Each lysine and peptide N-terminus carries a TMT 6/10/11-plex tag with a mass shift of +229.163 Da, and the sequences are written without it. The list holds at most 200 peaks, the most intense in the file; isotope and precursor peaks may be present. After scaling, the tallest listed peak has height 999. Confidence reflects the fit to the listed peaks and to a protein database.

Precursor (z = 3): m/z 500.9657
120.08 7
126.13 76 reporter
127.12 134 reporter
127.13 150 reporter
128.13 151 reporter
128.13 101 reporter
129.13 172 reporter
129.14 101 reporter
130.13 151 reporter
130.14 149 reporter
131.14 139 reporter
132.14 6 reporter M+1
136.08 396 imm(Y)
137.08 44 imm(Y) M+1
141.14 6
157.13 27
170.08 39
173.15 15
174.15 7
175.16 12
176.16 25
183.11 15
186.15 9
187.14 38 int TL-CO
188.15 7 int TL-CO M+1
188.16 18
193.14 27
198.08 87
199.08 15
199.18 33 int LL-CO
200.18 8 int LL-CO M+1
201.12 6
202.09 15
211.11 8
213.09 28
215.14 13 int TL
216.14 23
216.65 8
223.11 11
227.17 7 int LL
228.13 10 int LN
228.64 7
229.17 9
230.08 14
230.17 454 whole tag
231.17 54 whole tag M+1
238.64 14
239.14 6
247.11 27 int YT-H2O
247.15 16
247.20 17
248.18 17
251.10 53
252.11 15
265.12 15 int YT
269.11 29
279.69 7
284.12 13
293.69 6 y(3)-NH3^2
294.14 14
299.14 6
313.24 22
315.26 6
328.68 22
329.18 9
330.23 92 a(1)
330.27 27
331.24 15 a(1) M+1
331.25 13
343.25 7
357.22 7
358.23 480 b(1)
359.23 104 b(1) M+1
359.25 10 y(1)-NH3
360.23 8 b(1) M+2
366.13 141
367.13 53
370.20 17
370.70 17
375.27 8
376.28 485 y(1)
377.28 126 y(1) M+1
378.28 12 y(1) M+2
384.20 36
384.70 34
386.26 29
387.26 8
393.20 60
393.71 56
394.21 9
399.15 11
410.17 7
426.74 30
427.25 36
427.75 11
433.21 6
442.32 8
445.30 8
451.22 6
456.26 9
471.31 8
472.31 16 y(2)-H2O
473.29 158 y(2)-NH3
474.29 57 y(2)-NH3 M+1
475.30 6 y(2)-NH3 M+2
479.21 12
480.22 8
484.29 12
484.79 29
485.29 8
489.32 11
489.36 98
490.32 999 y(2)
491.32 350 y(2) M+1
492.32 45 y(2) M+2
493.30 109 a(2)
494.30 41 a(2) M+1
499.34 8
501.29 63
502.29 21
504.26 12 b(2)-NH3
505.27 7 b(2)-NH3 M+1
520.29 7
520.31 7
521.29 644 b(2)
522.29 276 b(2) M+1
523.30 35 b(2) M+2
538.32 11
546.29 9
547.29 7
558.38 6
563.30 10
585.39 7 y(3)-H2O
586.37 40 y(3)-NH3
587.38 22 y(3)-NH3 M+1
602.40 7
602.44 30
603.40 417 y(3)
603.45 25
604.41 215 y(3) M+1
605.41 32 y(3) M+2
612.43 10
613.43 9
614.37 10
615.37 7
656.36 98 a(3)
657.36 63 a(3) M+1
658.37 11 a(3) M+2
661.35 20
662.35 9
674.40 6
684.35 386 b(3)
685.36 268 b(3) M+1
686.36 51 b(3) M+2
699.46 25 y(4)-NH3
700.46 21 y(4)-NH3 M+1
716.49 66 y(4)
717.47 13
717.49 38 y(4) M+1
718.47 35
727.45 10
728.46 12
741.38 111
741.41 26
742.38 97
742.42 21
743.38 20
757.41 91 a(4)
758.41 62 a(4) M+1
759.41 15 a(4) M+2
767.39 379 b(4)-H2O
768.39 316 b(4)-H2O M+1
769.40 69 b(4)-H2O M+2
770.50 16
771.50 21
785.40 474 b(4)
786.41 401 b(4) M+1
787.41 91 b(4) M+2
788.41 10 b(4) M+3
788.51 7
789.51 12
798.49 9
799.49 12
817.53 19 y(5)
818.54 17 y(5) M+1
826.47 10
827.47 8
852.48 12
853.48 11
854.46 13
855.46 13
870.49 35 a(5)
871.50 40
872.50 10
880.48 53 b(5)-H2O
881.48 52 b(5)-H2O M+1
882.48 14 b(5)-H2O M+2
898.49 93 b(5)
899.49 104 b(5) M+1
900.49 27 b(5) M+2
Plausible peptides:
1. QYYTLLNK - 0.99
Modified residues: only the fixed ones; Precursor mass error: -0.1 ppm; Share of listed intensity explained: 82%; Cleavages seen: 7 of 7; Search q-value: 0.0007; Protein: Rasputin (rin, Q9NH72); Measured neutral mass: 1499.875 Da; Stretches of unproven order: none

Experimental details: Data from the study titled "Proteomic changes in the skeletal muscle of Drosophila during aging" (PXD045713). This sample is of Drosophila melanogaster origin. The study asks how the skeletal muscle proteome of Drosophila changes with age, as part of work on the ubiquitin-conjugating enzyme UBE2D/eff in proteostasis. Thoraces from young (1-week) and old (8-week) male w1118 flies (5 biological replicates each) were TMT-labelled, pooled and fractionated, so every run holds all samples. The sample: run type: fraction series; strain: w1118; material: thorax (skeletal muscle), male; mixed conditions: age 1 week and 8 weeks; fraction: 8. Digestion enzyme: trypsin. These are HCD spectra acquired on Orbitrap Fusion.